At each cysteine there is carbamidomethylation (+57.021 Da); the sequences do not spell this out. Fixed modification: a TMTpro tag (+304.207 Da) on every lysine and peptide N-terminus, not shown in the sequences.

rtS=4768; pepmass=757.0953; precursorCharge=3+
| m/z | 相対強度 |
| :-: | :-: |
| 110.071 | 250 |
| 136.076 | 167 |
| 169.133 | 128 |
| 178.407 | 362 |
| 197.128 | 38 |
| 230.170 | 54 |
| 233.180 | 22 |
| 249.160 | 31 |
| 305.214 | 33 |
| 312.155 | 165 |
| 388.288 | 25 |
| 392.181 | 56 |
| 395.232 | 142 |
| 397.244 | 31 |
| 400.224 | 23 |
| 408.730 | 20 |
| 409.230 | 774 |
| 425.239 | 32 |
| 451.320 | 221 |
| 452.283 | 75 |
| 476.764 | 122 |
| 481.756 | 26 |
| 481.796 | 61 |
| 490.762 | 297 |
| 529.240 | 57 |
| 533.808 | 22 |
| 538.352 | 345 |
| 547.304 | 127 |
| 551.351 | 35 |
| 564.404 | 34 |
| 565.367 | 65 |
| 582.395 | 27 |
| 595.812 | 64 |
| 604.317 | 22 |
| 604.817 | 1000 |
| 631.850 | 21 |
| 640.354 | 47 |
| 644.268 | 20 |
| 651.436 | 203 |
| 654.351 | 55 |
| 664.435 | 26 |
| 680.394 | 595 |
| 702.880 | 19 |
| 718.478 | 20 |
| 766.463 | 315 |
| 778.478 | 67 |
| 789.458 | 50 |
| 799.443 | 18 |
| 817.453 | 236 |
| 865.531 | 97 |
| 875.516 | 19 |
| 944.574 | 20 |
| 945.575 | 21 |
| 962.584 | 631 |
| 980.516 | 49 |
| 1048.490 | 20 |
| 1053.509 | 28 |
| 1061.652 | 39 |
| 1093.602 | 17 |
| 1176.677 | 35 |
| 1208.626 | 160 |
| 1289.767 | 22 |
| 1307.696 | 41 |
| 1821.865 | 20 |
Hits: {"FLDHYLDVPVDLSK": "99%"}
Formula: C94[13C]14H167N19[15N]4O29; Theoretical neutral mass: 2268.2651 Da; Precursor error: -0.5 ppm; Matched intensity: 84%; Cleavages seen: 13 of 13; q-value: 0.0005; Protein match: Lon protease homolog, mitochondrial (LONP1, P36776); Position in protein: 619-632; Precursor neutral mass: 2268.264 Da; Cleavage: one end was not made by the enzyme; Order taken from the database: none
Identified fragments: 110.071 [imm. H]; 136.076 [imm. Y]; 169.133 [internal VP-CO]; 197.128 [internal VP]; 305.214 [intact tag]; 312.155 [internal DVP]; 392.181 [internal YLD]; 400.224 [b4-H2O 2+]; 409.230 [b4 2+]; 425.239 [internal LDVP]; 451.320 [y1]; 452.283 [b1]; 481.756 [b5-H2O 2+]; 481.796 [y6 2+]; 490.762 [b5 2+]; 529.240 [internal LDHY]; 538.352 [y2]; 547.304 [b6 2+]; 565.367 [b2]; 595.812 [b7-H2O 2+]; 604.817 [b7 2+]; 651.436 [y3]; 654.351 [b8 2+]; 680.394 [b3]; 702.880 [b9 2+]; 766.463 [y4]; 789.458 [a4]; 799.443 [b4-H2O]; 817.453 [b4]; 865.531 [y5]; 944.574 [y6-H2O]; 945.575 [y6-H2O isotope]; 962.584 [y6]; 980.516 [b5]; 1061.652 [y7]; 1093.602 [b6]; 1176.677 [y8]; 1208.626 [b7]; 1289.767 [y9]; 1307.696 [b8]

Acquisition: organism=Homo sapiens. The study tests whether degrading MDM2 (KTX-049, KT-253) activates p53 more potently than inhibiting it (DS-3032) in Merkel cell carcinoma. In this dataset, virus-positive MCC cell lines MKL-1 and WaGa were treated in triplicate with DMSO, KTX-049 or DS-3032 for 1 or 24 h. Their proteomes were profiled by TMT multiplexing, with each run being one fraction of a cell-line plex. Digestion: trypsin. Spectra were recorded on Orbitrap Fusion Lumos using HCD fragmentation.